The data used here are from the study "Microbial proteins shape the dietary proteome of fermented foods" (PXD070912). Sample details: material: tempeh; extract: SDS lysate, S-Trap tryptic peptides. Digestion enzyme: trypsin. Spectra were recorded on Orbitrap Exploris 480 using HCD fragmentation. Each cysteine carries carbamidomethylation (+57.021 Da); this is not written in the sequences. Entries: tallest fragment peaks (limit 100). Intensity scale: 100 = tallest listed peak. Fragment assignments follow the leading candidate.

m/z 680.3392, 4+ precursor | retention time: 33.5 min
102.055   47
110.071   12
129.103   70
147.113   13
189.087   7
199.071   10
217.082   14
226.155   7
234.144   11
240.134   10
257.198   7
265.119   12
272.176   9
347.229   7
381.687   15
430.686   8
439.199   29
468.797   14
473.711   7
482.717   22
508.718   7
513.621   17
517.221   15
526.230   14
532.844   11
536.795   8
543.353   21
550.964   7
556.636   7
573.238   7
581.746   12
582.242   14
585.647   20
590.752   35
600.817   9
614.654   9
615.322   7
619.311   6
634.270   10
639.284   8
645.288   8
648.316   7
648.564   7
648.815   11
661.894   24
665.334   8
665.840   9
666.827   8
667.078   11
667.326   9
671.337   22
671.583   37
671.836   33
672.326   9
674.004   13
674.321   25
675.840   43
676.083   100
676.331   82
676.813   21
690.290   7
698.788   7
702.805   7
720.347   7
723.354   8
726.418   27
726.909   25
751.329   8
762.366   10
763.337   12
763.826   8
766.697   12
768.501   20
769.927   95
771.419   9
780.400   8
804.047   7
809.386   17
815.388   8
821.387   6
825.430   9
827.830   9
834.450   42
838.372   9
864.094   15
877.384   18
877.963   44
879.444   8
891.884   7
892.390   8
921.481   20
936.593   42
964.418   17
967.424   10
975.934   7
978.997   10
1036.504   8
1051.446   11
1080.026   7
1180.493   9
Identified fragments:
- 147.113: y1
- 234.144: y2
- 347.229: y3
- 543.353: y5
- 272.176: y5++
- 768.501: y7
- 936.593: y9
- 468.797: y9++
- 532.844: y10++
- 661.894: y12++
- 726.418: y13++
- 769.927: y14++
- 513.621: y14+++
- 834.450: y15++
- 556.636: y15+++
- 877.963: y16++
- 585.647: y16+++
- 921.481: y17++
- 614.654: y17+++
- 978.997: y18++
- 1036.504: y19++
- 1080.026: y20++
- 720.347: y20+++
- 821.387: y23+++
- 864.094: y24+++
- 648.316: y24++++
- 257.198: b2
- 129.103: b2++
- 762.366: b7
- 381.687: b7++
- 877.384: b8
- 439.199: b8++
- 964.418: b9
- 482.717: b9++
- 1051.446: b10
- 526.230: b10++
- 1180.493: b11
- 590.752: b11++
- 634.270: b12++
- 698.788: b13++
- 827.830: b15++
- 891.884: b16++
- 975.934: b18++
- 825.430: y15-H2O++
- 430.686: b8-NH3++
- 473.711: b9-H2O++
- 517.221: b10-H2O++
- 581.746: b11-H2O++
- 582.242: b11-NH3++
- 690.290: b13-NH3++
- 967.424: b18-NH3++
- 675.840: precursor-H2O++++
- 676.083: precursor-NH3++++
- 189.087: int(ES-CO)
- 199.071: int(ES-H2O)
- 217.082: int(ES)
- 226.155: int(KP)
- 102.055: imm(E)
- 648.564: y24++++ isotope
- 648.815: y24++++ 2nd isotope
- 676.331: precursor-NH3++++ isotope
- 892.390: b16++ isotope
ID: KKESSSDDSSESEEEKPAPKPVLSK [99%]
Modified residues: none
Chemical formula: C113H188N30O47
Mass error: +1.2 ppm
Matched intensity: 73%
Bonds covered: 18 of 24
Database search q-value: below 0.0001
Order not shown by the fragments: E3-S5, P17-A18, P19-K20, P21-V22